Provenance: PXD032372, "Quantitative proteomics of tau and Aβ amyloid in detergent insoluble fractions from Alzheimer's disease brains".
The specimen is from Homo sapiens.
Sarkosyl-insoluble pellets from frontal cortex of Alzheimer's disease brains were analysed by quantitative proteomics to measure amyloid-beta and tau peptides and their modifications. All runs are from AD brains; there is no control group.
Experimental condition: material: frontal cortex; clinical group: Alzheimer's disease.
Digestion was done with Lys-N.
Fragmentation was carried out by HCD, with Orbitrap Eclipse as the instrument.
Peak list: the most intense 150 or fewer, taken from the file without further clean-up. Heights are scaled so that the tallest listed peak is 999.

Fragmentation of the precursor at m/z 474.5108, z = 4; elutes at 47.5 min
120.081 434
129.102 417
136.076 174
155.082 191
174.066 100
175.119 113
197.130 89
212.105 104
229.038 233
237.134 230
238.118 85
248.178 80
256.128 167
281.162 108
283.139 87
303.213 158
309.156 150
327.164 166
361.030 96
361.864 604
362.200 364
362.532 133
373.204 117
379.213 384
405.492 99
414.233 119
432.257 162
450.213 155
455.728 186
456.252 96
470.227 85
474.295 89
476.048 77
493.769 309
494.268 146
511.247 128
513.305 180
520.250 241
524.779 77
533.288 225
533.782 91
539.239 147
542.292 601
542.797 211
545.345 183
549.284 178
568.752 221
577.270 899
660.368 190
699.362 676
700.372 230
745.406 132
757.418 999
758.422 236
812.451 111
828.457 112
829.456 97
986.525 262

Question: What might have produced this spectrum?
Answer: KTSPVEGLPGTAPDLEKR
Confidence: very high
Runners-up: n/a

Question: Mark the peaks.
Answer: 757.418: y6+ | 699.362: b7+ | 361.864: y10+++ | 542.292: y10++ | 379.213: y6++ | 362.200: y10+++ 13C | 493.769: y9++ | 986.525: y9+ | 758.422: y6+ 13C | 700.372: b7+ 13C | 533.288: y10-H2O++ | 542.797: y10++ 13C | 155.082: PG internal | 660.368: y5+ | 545.345: y4+ | 513.305: b5+ | 256.128: PGT internal | 327.164: PGTA internal | 432.257: y3+ | 303.213: y2+ | 494.268: y9++ 13C | 362.532: y10+++ 13C2 | 414.233: b4+ | 175.119: y1+ | 828.457: y7+ | 812.451: b8+ | 829.456: y7+ 13C | 456.252: y8-H2O++ | 533.782: y10-NH3++ | 197.130: PV internal | 238.118: PGT-H2O internal